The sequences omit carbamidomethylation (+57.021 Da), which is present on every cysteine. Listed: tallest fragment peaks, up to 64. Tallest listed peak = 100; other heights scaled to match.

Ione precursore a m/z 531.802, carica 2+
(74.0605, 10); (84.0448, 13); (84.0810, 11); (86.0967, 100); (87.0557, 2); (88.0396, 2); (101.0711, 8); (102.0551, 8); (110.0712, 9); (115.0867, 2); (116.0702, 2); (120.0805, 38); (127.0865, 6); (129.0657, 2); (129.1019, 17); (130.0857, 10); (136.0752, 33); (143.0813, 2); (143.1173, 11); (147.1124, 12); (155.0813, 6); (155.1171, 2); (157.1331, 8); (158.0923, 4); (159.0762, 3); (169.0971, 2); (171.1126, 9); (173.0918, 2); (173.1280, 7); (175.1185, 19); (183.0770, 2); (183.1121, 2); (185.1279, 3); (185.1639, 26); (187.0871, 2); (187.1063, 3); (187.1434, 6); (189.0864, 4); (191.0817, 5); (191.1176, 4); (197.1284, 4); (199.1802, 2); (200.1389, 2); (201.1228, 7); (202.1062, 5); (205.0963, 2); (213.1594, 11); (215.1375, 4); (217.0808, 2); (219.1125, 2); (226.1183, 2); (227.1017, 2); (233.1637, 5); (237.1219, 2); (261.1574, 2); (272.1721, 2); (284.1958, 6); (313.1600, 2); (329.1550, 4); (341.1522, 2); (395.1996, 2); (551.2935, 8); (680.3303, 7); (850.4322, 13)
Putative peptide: VLAVEGVGYR
Reliability: high
Modifications: none | Matched intensity: 55% | Bonds covered: 6 of 9 | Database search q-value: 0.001 | Protein match: Large ribosomal subunit protein uL6 (rplF, A0A521G4T8) | Protein positions: 86-95 | Precursor neutral mass: 1061.589 Da | Residues the ladder does not order: V1-L2, G6-V7, G8-Y9
Interpreted peaks: imm. L/I 86.0967 | imm. Y 136.0752 | a2 185.1639 | y1 175.1185 | y8 850.4322 | imm. E-H2O 84.0448 | internal AV-CO 143.1173 | b2 213.1594 | internal AV 171.1126 | imm. E 102.0551 | internal LA-CO 157.1331 | y5 551.2935 | y6 680.3303 | b3 284.1958 | y1-NH3 158.0923 | internal LA 185.1279 | y3 395.1996

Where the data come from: The sample comes from Candidatus Electronema. Metaproteomics of freshwater sediment enriched in the cable bacterium Candidatus Electronema sp. GS, used to support genome-based models of sulfide oxidation, carbon fixation and long-distance electron transport. Lysate aliquots were solubilized in water or 20–100% formic acid to depolymerize resistant proteins before label-free proteomics. enzyme=trypsin. The peptides were measured on Q Exactive. Charge deconvolution was applied to those fragments whose charge was readable.